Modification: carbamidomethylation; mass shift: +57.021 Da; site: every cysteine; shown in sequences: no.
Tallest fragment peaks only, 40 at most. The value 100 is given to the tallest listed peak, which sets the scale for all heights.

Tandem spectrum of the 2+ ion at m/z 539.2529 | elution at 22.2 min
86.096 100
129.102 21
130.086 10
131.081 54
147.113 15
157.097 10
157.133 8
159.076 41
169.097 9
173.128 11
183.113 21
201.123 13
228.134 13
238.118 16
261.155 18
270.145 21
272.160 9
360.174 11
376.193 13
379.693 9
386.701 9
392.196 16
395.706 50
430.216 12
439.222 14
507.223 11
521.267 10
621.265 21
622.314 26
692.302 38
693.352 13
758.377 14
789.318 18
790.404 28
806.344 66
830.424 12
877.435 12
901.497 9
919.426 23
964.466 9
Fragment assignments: 147.113 y(1) +K, 261.155 y(2) +N, 392.196 y(3) +M, 507.223 y(4) +D, 621.265 y(5) +N, 692.302 y(6) +A, 806.344 y(7) +N, 919.426 y(8) +L, 159.076 b(2) +SA, 272.160 b(3) +L, 129.102 y(1)-18, 130.086 y(1)-17, 789.318 y(7)-17, 131.081 a(2), 228.134 int(LN), 86.096 Imm-L/I
Match: SALNANDMNK [0.99]
Error: -0.8 ppm
Explained intensity: 57%
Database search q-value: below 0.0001
Neutral mass: 1076.491 Da

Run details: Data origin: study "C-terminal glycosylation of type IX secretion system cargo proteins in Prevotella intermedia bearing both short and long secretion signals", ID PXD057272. The sample analysed here came from Prevotella intermedia ATCC 25611 = DSM 20706. Recorded for this sample: strain: ATCC 25611; medium: brain-heart infusion and tryptic soy broth with hemin, vitamin K and cysteine; time: 24 h growth. The sample was digested using trypsin. Run on Orbitrap Fusion Lumos.